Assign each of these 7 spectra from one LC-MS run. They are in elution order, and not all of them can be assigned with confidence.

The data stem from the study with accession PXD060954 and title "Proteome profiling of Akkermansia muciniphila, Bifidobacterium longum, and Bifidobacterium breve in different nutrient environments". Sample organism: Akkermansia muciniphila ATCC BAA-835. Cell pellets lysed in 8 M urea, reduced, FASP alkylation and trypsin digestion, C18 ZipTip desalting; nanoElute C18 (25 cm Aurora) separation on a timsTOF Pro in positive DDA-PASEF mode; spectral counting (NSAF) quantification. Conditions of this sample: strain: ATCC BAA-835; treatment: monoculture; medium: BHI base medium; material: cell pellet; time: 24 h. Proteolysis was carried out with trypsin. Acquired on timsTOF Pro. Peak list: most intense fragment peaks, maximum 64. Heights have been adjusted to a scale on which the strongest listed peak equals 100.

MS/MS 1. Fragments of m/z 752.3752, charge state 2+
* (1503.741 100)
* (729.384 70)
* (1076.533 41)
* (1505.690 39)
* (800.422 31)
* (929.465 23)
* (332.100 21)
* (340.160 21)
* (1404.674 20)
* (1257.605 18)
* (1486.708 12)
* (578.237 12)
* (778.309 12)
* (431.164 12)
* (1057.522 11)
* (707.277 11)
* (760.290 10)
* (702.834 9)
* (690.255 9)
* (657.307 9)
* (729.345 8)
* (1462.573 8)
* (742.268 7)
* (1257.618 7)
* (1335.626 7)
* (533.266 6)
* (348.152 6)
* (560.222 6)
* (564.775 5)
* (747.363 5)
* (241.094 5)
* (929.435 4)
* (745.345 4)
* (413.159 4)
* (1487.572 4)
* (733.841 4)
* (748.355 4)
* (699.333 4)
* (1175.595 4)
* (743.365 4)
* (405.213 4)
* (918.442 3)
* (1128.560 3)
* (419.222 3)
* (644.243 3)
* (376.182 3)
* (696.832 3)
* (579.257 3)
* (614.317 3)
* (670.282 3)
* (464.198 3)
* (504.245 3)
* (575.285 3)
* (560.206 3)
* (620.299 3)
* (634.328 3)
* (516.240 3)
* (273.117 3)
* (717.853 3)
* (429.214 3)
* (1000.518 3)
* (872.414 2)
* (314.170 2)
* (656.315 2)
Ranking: {"VFEAGAT[Dehydrated]VDENTLR": "65%", "VFEAGATVDENT[Dehydrated]LR": "10%", "VFEAGATVD[Dehydrated]ENTLR": "5%", "VFEAGATVDE[Dehydrated]NTLR": "5%"}
These differ only in where the modification sits.
Peak labels under the best match:
747.363 → y(6)
929.465 → y(8)
1000.518 → y(9)
1057.522 → y(10)
1128.560 → y(11)
1257.605 → y(12)
1404.674 → y(13)
702.834 → y(13)^2
376.182 → b(3)
504.245 → b(5)
575.285 → b(6)
872.414 → b(9)
614.317 → y(5)-18
729.345 → y(6)-18
620.299 → y(12)-18^2
429.214 → b(4)-18
743.365 → prec-18^2
1503.741 → prec

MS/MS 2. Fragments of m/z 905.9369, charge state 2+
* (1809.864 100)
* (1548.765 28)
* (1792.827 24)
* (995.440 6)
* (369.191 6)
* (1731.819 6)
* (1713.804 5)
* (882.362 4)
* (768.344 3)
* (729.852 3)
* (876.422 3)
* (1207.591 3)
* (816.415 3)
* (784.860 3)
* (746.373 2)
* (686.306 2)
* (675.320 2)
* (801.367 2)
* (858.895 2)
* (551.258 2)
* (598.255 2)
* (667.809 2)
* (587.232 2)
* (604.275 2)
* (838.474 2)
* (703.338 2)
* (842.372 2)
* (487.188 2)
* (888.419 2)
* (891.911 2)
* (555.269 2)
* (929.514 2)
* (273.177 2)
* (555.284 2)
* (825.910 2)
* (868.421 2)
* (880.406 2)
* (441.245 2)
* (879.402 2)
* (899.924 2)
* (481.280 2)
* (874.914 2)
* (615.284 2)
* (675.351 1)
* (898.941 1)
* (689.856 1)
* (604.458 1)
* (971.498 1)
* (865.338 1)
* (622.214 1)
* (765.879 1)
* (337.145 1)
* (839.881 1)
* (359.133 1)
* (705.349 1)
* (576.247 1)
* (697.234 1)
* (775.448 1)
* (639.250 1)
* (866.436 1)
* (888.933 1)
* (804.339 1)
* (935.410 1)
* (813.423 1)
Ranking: {"FDGNAVVIIDKDNNPR + an aluminium ion in place of three protons (+23.958 Da) (site open)": "40%"}
Peak labels:
639.250 → y(5)
882.362 → y(7)
995.440 → y(8)
1207.591 → y(10)
746.373 → y(13)^2
1548.765 → y(14)
604.275 → b(6)
703.338 → b(7)
816.415 → b(8)
929.514 → b(9)
369.191 → y(3)-17
622.214 → y(5)-17
865.338 → y(7)-17
765.879 → y(14)-18^2
487.188 → b(5)-18
686.306 → b(7)-17

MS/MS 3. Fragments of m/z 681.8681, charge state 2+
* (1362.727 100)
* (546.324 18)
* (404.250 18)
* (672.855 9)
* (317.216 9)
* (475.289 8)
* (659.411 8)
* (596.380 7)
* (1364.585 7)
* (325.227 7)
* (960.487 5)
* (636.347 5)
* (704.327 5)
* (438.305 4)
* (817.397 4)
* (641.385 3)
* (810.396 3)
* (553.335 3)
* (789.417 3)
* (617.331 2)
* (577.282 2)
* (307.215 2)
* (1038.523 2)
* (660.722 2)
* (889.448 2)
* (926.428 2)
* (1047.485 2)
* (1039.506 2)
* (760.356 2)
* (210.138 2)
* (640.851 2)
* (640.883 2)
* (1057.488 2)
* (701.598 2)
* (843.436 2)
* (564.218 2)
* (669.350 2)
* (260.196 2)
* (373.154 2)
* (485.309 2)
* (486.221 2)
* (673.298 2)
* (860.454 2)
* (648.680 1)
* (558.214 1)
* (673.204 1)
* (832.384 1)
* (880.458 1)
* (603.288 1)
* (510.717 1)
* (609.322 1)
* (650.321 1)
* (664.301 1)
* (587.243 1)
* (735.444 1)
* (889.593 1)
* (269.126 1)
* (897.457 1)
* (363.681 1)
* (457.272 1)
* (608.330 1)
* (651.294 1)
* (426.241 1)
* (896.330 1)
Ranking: {"KPVLDC[Trioxidation]IAASGLK": "90%"}
Peak labels:
260.196 → y(2)
317.216 → y(3)
404.250 → y(4)
475.289 → y(5)
546.324 → y(6)
659.411 → y(7)
810.396 → y(8)
1038.523 → y(10)
325.227 → b(3)
438.305 → b(4)
553.335 → b(5)
704.327 → b(6)
817.397 → b(7)
457.272 → y(5)-18
307.215 → b(3)-18
789.417 → a(7)
672.855 → prec-18^2
1362.727 → prec

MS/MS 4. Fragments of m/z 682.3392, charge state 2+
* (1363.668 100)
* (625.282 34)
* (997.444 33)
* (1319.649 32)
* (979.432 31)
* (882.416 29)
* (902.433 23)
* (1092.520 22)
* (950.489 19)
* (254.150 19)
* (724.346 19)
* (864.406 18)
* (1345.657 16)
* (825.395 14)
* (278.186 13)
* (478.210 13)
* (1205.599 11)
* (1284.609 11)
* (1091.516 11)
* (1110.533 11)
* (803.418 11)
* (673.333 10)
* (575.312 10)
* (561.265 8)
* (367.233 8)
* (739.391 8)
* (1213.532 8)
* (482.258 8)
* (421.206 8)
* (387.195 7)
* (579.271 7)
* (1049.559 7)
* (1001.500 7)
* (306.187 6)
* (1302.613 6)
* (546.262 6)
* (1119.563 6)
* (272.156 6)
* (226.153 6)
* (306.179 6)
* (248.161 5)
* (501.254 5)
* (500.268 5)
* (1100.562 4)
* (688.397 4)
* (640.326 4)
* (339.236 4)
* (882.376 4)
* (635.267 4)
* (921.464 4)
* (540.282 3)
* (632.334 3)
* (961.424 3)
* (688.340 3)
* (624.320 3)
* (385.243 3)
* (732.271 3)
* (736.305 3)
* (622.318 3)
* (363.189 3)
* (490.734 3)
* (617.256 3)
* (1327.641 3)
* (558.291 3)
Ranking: {"GTLLD[Dehydrated]GTVFDDTK": "80%", "GTLLDGT[Dehydrated]VFDDTK": "10%"}
These differ only in where the modification sits.
Peak labels under the best match:
248.161 → y(2)
363.189 → y(3)
478.210 → y(4)
625.282 → y(5)
724.346 → y(6)
825.395 → y(7)
882.416 → y(8)
979.432 → y(9)
1092.520 → y(10)
1205.599 → y(11)
272.156 → b(3)
385.243 → b(4)
482.258 → b(5)
640.326 → b(7)
739.391 → b(8)
1001.500 → b(10)
864.406 → y(8)-18
961.424 → y(9)-18
254.150 → b(3)-18
367.233 → b(4)-18
622.318 → b(7)-18
673.333 → prec-18^2
1363.668 → prec

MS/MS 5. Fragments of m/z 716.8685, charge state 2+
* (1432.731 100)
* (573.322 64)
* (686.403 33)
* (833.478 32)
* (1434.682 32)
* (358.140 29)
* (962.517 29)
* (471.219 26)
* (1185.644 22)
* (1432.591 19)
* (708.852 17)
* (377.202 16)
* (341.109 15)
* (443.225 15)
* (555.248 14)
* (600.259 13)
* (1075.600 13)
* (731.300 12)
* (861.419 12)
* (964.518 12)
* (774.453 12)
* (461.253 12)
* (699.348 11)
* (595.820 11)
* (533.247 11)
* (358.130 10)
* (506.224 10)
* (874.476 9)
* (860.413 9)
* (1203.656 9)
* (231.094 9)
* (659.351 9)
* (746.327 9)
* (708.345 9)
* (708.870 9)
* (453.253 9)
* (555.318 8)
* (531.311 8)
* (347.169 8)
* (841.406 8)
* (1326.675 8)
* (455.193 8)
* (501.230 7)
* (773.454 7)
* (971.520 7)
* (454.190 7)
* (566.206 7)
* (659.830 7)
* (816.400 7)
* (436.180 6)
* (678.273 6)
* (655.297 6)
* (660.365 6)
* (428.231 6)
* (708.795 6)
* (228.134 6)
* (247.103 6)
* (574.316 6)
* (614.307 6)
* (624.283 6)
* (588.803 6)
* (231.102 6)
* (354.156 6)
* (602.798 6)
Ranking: {"N[Deamidated]NQLEFIPVTEK": "60%", "NN[Deamidated]QLEFIPVTEK": "35%"}
These differ only in where the modification sits.
Peak labels under the best match:
377.202 → y(3)
573.322 → y(5)
686.403 → y(6)
833.478 → y(7)
962.517 → y(8)
1075.600 → y(9)
1203.656 → y(10)
659.351 → y(11)^2
358.140 → b(3)
471.219 → b(4)
600.259 → b(5)
860.413 → b(7)
555.318 → y(5)-18
1185.644 → y(10)-18
341.109 → b(3)-17
454.190 → b(4)-17
443.225 → a(4)
1432.731 → prec

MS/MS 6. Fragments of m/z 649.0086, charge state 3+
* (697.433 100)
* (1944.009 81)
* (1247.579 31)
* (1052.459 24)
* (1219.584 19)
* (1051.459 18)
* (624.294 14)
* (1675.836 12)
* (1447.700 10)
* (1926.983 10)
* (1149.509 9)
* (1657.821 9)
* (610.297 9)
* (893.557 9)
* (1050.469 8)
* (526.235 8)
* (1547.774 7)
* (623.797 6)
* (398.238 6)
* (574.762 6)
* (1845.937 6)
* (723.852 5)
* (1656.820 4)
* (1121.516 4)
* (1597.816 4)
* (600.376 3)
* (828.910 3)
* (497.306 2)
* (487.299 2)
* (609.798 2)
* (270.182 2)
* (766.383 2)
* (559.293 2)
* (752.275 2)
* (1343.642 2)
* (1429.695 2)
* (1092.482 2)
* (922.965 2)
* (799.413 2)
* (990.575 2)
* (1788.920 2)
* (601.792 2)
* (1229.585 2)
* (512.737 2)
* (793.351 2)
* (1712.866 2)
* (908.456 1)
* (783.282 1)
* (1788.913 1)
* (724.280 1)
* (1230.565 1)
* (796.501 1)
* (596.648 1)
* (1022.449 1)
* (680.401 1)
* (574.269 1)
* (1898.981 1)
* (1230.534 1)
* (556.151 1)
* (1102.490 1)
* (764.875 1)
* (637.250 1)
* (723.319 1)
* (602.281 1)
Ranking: {"VGIQVSDASGNPVPLAQLR with an aluminium ion in place of three protons (+23.958 Da) (unlocalised)": "90%"}
Peak labels:
487.299 → y(4)
600.376 → y(5)
697.433 → y(6)
796.501 → y(7)
893.557 → y(8)
1547.774 → y(15)
1675.836 → y(16)
1788.920 → y(17)
1845.937 → y(18)
270.182 → b(3)
398.238 → b(4)
497.306 → b(5)
723.319 → b(7)
1052.459 → b(11)
1149.509 → b(12)
1657.821 → b(17)
680.401 → y(6)-17
990.575 → y(9)-17
1230.565 → b(13)-18
1121.516 → a(12)

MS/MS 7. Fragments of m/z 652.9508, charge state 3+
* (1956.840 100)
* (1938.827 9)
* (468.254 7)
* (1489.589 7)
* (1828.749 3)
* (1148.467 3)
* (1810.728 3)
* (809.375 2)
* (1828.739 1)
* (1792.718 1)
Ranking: {"RPVDPEDAFEPFGWEK with a calcium ion in place of two protons (+37.947 Da); the site is not settled": "40%"}
Peak labels:
1148.467 → y(9)
1489.589 → y(12)
468.254 → b(4)
809.375 → b(7)
1810.728 → b(15)
1792.718 → b(15)-18
1956.840 → prec